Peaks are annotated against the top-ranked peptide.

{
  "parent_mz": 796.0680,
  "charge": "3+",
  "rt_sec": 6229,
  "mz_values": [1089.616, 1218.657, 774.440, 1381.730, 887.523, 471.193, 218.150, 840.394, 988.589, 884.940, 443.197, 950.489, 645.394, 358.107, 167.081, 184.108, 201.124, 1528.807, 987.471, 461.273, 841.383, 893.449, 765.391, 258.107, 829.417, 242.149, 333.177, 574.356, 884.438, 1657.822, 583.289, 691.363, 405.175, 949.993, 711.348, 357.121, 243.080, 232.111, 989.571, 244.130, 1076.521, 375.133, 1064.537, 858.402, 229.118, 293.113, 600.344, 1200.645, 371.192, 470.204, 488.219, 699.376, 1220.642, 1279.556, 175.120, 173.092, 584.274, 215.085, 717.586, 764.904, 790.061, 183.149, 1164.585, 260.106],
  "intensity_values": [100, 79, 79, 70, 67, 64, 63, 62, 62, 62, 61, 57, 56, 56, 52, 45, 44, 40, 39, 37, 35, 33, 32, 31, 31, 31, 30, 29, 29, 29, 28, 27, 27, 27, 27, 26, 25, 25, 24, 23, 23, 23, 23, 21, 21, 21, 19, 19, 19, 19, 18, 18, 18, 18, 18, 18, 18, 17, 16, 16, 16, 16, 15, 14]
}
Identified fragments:
y(2) +AK 218.150
y(3) +D 333.177
y(4) +K 461.273
y(5) +L 574.356
y(6) +A 645.394
y(7) +E 774.440
y(8) +L 887.523
y(10) +TT 1089.616
y(11) +E 1218.657
y(12) +Y 1381.730
y(12)²⁺ 691.363
y(13) +F 1528.807
y(13)²⁺ 764.904
y(14) +E 1657.822
y(14)²⁺ 829.417
y(15)²⁺ +Q 893.449
y(16)²⁺ +L 949.993
b(2) +QM 260.106
b(3) +D 375.133
b(4) +L 488.219
b(7) +LQE 858.402
y(2)-NH3 201.124
y(11)-H2O 1200.645
y(15)-H2O²⁺ 884.438
y(15)-NH3²⁺ 884.940
b(2)-NH3 243.080
b(3)-H2O 357.121
b(3)-NH3 358.107
b(4)-H2O 470.204
b(4)-NH3 471.193
b(5)-H2O 583.289
b(5)-NH3 584.274
b(6)-H2O 711.348
b(7)-H2O 840.394
b(7)-NH3 841.383
b(8)-H2O 987.471
b(10)-H2O 1279.556
b(18)-NH3²⁺ 1076.521
a(2) 232.111
precursor-H2O³⁺ 790.061
internal-DL 229.118
internal-LQ 242.149
internal-KD 244.130
internal-QE 258.107
internal-YE 293.113
internal-LQE 371.192
internal-QEF 405.175
y(16)²⁺ 13C 950.489
Putative IDs:
  QMDLLQEFYETTLEALKDAK (99%)
Modified residues: none
Chemical formula: C106H168N24O36S
Monoisotopic mass: 2385.1774 Da
Backbone bonds with an ion: 16 of 19
Protein's organism: Homo sapiens

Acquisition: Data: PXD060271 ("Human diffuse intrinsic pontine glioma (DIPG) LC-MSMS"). Organism(s): Homo sapiens. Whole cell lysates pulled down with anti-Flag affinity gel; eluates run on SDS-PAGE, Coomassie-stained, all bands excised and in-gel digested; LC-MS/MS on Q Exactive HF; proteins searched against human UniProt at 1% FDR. The sample: material: cells; extract: anti-Flag immunoprecipitation. Proteolysis was carried out with trypsin. Recorded with HCD fragmentation (instrument: Q Exactive HF).